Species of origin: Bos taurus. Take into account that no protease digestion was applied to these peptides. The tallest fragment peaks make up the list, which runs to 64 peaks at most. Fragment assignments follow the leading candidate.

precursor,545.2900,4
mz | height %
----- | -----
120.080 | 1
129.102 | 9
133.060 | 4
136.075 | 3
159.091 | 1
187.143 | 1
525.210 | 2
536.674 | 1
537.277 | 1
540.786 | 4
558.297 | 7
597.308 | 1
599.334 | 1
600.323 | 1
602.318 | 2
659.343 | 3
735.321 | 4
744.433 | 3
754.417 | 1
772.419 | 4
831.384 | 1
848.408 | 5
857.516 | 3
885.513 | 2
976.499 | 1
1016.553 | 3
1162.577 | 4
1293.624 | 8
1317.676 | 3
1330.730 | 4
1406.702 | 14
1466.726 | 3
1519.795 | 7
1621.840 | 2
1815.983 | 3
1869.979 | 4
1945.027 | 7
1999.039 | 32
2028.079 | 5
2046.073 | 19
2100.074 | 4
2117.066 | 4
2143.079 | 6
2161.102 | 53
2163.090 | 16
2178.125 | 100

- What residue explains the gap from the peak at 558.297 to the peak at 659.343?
  The observed gap, 101.046, agrees with the residue mass of threonine (T), 101.048.

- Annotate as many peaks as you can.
  y1 +N 133.060
y6 735.321
y7 +L 848.408
y8 +K 976.499
y9 +W 1162.577
y10 +M 1293.624
y11 +I 1406.702
y12 +I 1519.795
b5 558.297
b6 +T 659.343
b7 +I 772.419
b8 +I 885.513
b9 +M 1016.553
b11 +WK 1330.730
b15 1815.983
b16 +E 1945.027
b17 +T 2046.073
y7-17 831.384
b7-18 754.417
b17-18 2028.079
a7 744.433
a8 857.516
p-18(4+) 540.786
p 2178.125
immonium W 159.091

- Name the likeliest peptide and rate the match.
  ASRDKTIIMWKLTRDETN
Conf.: firm, 99%
Could also be: -

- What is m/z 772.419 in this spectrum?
  m/z 772.419 is b7: the first 7 residues (ASRDKTI), charge 1+.